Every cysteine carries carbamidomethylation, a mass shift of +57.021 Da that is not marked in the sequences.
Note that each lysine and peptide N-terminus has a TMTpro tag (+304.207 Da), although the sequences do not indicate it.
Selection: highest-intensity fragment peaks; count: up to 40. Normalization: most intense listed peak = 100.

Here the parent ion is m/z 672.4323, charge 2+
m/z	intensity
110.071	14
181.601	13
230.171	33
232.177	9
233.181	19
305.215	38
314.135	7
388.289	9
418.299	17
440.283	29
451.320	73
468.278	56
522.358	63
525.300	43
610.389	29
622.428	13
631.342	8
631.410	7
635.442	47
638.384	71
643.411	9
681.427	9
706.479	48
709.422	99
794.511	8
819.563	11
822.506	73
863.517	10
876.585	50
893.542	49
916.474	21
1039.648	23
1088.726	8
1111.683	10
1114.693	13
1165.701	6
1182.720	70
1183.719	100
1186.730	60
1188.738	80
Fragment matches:
m/z 451.320: y1 +K
m/z 522.358: y2 +A
m/z 635.442: y3 +L
m/z 706.479: y4 +A
m/z 819.563: y5 +L
m/z 876.585: y6 +G
m/z 468.278: b1 +Y
m/z 525.300: b2 +G
m/z 638.384: b3 +L
m/z 709.422: b4 +A
m/z 822.506: b5 +L
m/z 893.542: b6 +A
m/z 440.283: a1
m/z 610.389: a3
m/z 681.427: a4
m/z 794.511: a5
m/z 305.215: whole tag
Possible peptides:
- YGLALAK | very high
Mods: only the fixed ones
Formula: C51[13C]14H108N10[15N]4O15
Precursor error: +2.3 ppm
Intensity explained: 59%
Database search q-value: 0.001
Neutral mass: 1342.850 Da
Peptide ends: one end was not made by the enzyme

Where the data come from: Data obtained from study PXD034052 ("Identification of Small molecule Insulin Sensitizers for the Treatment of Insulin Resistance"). The sample material stems from Mus musculus. Experimental condition: multiplex: pooled TMTpro-16plex channels of mixed experimental conditions. Digest: trypsin. The mass spectrometer used was Orbitrap Eclipse, with HCD as the fragmentation method.